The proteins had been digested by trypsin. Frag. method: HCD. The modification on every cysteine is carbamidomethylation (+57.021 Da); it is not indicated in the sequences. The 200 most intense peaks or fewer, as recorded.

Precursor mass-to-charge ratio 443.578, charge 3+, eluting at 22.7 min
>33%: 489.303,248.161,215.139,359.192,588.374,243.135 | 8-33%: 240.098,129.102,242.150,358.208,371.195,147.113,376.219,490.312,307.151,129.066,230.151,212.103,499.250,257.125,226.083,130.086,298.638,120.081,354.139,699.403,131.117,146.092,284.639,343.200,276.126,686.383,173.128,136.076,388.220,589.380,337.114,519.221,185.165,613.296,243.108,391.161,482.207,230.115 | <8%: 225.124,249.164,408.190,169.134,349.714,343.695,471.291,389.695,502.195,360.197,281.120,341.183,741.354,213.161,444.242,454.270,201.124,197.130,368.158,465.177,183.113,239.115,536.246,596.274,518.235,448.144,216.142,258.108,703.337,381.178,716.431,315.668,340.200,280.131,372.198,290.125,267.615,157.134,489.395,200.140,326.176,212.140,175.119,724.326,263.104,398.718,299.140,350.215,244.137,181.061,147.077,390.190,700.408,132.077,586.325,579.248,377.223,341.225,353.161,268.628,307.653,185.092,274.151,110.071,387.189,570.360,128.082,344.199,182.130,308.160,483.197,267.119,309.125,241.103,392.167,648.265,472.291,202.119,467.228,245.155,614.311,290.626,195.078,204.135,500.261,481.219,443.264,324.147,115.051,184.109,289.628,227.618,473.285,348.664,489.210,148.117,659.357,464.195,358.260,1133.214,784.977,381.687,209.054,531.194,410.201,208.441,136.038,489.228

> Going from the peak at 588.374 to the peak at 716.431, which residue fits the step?
Gap: 128.057 | Match: glutamine (Q) | Residue mass: 128.059

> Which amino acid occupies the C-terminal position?
Lysine (K)

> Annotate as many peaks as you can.
147.113 = y(1)+ +K, 248.161 = y(2)+ +T, 376.219 = y(3)+ +Q, 489.303 = y(4)+ +L, 245.155 = y(4)++, 588.374 = y(5)+ +V, 716.431 = y(6)+ +Q, 243.135 = b(2)+ +LE, 371.195 = b(3)+ +Q, 499.250 = b(4)+ +Q, 613.296 = b(5)+ +N, 741.354 = b(6)+ +Q, 129.102 = y(1)-H2O+, 130.086 = y(1)-NH3+, 230.151 = y(2)-H2O+, 358.208 = y(3)-H2O+, 359.192 = y(3)-NH3+, 471.291 = y(4)-H2O+, 570.360 = y(5)-H2O+, 699.403 = y(6)-NH3+, 349.714 = y(6)-H2O++, 225.124 = b(2)-H2O+, 596.274 = b(5)-NH3+, 724.326 = b(6)-NH3+, 215.139 = a(2)+, 343.200 = a(3)+, 185.165 = internal VL-CO, 202.119 = internal QT-CO, 212.103 = internal QT-H2O, 213.161 = internal VL, 230.115 = internal QT, 240.098 = internal EQ-H2O, 242.150 = internal LQ, 243.108 = internal QN, 257.125 = internal QQ, 258.108 = internal EQ, 148.117 = y(1)+ isotope, 216.142 = a(2)+ isotope, 241.103 = internal EQ-H2O isotope, 244.137 = b(2)+ isotope, 249.164 = y(2)+ isotope, 350.215 = y(6)-H2O++ isotope, 360.197 = y(3)-NH3+ isotope, 372.198 = b(3)+ isotope, 377.223 = y(3)+ isotope, 472.291 = y(4)-H2O+ isotope, 589.380 = y(5)+ isotope, 700.408 = y(6)-NH3+ isotope

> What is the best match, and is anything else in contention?
LEQQNQVLQTK (prob. 99%)